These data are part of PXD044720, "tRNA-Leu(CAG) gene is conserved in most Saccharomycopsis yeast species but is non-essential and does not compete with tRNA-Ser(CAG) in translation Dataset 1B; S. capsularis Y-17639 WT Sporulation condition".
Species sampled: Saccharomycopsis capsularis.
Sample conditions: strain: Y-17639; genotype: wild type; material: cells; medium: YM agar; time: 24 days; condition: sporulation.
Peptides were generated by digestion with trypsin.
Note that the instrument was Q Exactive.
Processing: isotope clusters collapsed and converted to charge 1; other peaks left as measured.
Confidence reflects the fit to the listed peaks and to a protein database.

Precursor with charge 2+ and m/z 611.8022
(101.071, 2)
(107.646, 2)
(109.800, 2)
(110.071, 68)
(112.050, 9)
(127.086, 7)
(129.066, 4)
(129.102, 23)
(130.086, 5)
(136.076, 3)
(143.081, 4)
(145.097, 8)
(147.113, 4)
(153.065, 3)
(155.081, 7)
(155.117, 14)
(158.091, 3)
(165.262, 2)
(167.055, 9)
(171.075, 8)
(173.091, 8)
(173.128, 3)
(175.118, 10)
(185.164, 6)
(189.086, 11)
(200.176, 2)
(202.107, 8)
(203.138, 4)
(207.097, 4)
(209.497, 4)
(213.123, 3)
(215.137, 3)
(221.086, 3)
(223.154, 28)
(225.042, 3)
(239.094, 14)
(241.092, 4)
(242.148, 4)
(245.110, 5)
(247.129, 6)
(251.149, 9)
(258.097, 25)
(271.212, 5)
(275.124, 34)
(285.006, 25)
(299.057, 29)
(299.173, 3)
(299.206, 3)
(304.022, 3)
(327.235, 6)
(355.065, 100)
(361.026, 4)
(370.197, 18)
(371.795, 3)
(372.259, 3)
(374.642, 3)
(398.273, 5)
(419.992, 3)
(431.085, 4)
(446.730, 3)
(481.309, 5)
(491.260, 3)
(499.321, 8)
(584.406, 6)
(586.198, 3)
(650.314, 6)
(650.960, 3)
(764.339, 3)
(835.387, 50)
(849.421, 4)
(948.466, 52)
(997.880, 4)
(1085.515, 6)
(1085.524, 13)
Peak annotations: 110.071 immonium H, 948.466 y8, 835.387 y7, 275.124 b2, 370.197 b3-H2O, 1085.524 y9, 175.118 y1, 247.129 a2, 650.314 y5, 764.339 y6, 158.091 y1-NH3
Proposed peptide: HHIANAC(+57.02)LMR (confidence 99%)
PTMs: carbamidomethylation on C7 | Matched intensity: 34% | Cleavages seen: 6 of 9 | Neutral mass: 1221.590 Da | Order taken from the database: A6-M9